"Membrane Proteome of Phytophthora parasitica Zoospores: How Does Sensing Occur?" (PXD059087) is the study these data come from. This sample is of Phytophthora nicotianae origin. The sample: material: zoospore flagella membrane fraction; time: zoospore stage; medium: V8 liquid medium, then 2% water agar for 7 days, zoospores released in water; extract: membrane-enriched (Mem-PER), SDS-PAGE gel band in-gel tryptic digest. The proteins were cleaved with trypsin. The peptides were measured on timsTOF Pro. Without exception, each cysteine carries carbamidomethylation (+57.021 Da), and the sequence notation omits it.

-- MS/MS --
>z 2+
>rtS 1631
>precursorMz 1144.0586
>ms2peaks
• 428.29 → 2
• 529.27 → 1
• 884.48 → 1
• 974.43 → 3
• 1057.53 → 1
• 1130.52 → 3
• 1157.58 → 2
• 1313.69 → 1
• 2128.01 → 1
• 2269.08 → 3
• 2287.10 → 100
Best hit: ASQEIGECVGVTGDGVNDAPALK 0.60; none of these 0.40
Observed mass: 2286.103 Da
Peak identities:
* 428.29 = y4
* 529.27 = b5
* 884.48 = y9
* 974.43 = b9
* 1130.52 = b11
* 1157.58 = y12
* 1313.69 = y14
* 2287.10 = parent